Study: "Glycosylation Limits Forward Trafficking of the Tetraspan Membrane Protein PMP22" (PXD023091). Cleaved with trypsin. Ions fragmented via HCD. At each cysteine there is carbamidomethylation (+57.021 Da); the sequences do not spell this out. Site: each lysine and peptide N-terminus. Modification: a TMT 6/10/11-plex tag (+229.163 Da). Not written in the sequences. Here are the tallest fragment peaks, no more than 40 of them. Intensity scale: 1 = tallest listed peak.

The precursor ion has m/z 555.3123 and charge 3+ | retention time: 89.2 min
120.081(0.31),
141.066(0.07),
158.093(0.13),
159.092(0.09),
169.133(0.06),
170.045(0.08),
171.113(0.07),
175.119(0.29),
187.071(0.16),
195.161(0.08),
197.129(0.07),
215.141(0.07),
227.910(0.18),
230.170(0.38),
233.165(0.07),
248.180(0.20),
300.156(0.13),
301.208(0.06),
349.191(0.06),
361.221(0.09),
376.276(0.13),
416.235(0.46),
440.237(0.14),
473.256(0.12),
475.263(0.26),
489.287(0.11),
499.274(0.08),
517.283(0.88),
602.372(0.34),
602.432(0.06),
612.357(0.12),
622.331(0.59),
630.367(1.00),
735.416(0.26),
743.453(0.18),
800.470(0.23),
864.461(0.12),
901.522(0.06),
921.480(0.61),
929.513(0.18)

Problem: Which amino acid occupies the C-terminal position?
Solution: R, arginine.

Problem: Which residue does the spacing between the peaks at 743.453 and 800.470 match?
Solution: Spacing 57.017 -> glycine (G), residue mass 57.021.

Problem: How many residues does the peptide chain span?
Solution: 13 residues in total.

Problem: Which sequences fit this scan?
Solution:
#1 ADTLIGEIFNSVR | high, 99%

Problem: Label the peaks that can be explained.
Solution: 630.367 b4, 517.283 b3, 921.480 y8, 622.331 y5, 416.235 b2, 230.170 intact tag, 602.372 a4, 120.081 imm(F), 175.119 y1, 475.263 y4, 735.416 y6, 800.470 b6, 743.453 b5, 929.513 b7, 187.071 int. GE, 300.156 int. IGE, 158.093 y1-NH3, 864.461 y7, 612.357 b4-H2O, 489.287 a3, 361.221 y3, 499.274 b3-H2O, 171.113 int. IG, 215.141 int. TL, 197.129 int. TL-H2O, 901.522 a7, 301.208 b1

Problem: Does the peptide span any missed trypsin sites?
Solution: There are none.

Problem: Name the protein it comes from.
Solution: Very large A-kinase anchor protein (CRYBG3, Q68DQ2), residues 1200 to 1212.

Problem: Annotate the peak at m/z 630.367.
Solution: The signal at m/z 630.367 is annotated b4: the first 4 residues (ADTL), charge 1+.